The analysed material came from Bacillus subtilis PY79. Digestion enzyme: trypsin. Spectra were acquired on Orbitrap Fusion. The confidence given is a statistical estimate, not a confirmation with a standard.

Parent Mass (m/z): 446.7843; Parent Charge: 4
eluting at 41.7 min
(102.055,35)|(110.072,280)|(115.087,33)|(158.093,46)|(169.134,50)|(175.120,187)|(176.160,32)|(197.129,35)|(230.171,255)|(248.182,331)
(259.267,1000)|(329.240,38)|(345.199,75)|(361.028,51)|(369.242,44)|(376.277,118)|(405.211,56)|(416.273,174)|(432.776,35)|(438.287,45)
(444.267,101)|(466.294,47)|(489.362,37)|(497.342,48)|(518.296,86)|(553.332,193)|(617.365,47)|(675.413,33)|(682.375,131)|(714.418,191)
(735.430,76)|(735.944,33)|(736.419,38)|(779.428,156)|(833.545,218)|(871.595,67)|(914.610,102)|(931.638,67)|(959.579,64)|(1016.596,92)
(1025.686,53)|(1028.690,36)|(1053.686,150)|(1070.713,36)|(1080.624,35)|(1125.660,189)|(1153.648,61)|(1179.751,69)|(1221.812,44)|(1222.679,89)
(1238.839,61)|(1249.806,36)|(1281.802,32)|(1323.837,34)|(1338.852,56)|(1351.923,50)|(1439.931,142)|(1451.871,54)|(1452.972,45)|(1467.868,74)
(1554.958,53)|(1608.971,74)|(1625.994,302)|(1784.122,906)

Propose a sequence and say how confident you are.
#1 [+229.1629]-DVLK[+229.1629]RPVITER (0.99)

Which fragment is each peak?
{"102.055": "E immonium", "158.093": "y1-NH3+", "175.120": "y1+", "230.171": "whole tag", "345.199": "b1+", "405.211": "y3+", "416.273": "a2+", "444.267": "b2+", "518.296": "y4+", "617.365": "y5+", "714.418": "y6+", "914.610": "b4+", "1053.686": "b5-NH3+", "1070.713": "b5+", "1249.806": "b7-NH3+", "1323.837": "y9-NH3+", "1439.931": "y10+", "1784.122": "precursor+"}

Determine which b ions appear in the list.
b1, b2, b4 and b5.

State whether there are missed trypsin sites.
Yes: after K4 (1 in all).

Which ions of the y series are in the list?
y1, y3, y4, y5, y6 and y10.